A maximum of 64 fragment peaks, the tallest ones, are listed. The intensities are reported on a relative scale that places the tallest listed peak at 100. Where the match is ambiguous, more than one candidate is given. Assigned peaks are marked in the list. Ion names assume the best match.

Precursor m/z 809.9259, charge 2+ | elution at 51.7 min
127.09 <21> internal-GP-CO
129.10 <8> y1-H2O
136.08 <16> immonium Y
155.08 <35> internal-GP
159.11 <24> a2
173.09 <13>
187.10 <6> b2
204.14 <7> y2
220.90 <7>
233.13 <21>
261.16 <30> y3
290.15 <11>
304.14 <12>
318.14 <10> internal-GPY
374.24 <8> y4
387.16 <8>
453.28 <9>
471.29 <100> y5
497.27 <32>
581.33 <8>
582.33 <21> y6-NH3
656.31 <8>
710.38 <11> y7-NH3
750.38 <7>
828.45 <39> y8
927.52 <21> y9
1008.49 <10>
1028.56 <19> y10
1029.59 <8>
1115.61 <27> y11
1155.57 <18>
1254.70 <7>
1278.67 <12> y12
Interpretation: SVGPYSTVTQQPLGGK (almost certain)
PTMs: none; Theoretical neutral mass: 1617.8362 Da; Intensity explained: 70%; Organism: Streptococcus pneumoniae; Observed mass: 1617.837 Da

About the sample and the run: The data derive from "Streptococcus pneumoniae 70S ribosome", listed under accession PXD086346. Species sampled: Streptococcus pneumoniae TIGR4. Conditions of this sample: strain: TIGR4; material: purified 70S ribosome; extract: in-gel trypsin digest, three gel slices. The digestion used trypsin. Spectrometer: Q Exactive HF.